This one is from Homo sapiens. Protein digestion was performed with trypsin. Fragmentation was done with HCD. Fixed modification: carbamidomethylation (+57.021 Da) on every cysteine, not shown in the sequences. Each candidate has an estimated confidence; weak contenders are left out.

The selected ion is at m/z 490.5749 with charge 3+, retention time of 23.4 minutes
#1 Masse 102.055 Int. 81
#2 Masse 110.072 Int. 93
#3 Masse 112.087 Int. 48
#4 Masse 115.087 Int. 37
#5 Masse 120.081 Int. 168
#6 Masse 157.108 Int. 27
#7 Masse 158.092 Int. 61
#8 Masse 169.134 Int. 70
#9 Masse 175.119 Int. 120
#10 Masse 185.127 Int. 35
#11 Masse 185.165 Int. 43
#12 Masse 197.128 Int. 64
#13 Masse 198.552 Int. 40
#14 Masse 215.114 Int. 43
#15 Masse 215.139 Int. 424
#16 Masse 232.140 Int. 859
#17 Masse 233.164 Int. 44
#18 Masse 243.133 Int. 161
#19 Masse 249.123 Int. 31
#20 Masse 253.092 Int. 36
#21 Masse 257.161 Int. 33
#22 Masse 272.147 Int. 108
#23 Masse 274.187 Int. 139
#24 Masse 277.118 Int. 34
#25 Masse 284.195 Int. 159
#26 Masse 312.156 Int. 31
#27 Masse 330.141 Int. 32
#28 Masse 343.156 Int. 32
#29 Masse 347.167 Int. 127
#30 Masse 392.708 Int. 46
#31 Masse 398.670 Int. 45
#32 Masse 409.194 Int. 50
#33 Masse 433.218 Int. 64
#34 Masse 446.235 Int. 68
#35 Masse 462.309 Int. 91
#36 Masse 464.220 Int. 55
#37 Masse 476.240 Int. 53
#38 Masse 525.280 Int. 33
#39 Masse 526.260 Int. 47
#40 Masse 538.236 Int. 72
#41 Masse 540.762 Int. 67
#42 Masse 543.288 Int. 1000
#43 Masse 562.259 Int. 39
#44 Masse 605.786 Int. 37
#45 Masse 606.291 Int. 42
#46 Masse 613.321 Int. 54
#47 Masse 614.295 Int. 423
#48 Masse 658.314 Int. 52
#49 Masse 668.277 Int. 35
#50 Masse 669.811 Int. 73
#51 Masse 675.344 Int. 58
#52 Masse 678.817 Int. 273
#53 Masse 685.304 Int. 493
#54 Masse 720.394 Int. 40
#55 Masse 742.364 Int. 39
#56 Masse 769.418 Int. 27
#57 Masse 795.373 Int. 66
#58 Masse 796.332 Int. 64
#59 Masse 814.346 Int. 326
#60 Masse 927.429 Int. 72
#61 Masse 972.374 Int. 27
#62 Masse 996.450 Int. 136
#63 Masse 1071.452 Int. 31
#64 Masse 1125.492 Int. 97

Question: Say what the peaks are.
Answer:
175.119 y1 +R
232.140 y2 +G
347.167 y3 +D
446.235 y4 +V
543.288 y5 +P
272.147 y5++
658.314 y6 +D
795.373 y7 +H
476.240 y8++ +R
540.762 y9++ +E
614.295 y10++ +F
678.817 y11++ +E
243.133 b2 +LE
675.344 b5 +FER
927.429 b7 +HD
464.220 b7++
157.108 y1-H2O
158.092 y1-NH3
215.114 y2-NH3
330.141 y3-NH3
525.280 y5-H2O
526.260 y5-NH3
605.786 y10-NH3++
669.811 y11-H2O++
215.139 a2
169.134 internal PV-CO
197.128 internal PV
249.123 internal EF-CO
253.092 internal HD
277.118 internal EF
312.156 internal DPV
409.194 internal RHD
433.218 internal FER
538.236 internal ERHD
562.259 internal EFER
102.055 imm. E
110.072 imm. H
112.087 imm. R-NH3
120.081 imm. F
606.291 y10-NH3++ isotope

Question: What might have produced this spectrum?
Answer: LEFERHDPVDGR, near certain, 99%